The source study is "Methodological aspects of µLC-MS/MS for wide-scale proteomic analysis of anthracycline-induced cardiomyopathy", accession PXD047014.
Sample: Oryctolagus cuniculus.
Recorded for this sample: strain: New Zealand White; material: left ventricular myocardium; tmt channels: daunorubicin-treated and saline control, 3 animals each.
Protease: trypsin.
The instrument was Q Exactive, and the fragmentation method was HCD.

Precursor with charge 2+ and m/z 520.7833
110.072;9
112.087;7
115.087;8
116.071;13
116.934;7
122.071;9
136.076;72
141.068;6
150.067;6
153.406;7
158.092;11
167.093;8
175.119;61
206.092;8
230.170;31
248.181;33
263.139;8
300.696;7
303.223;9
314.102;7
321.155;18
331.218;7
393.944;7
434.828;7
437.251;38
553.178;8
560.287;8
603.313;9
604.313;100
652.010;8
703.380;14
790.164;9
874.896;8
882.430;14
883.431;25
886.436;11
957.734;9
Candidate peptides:
#1 (+229.16)-TGTDVYR	medium
Precursor neutral mass: 1039.552 Da
Annotation: 604.313 (b4); 136.076 (imm. Y); 175.119 (y1); 437.251 (y3); 230.170 (cleaved tag); 321.155 (y2-NH3); 703.380 (b5); 158.092 (y1-NH3); 303.223 (a1); 263.139 (int(VY)); 331.218 (b1); 112.087 (imm. R-NH3)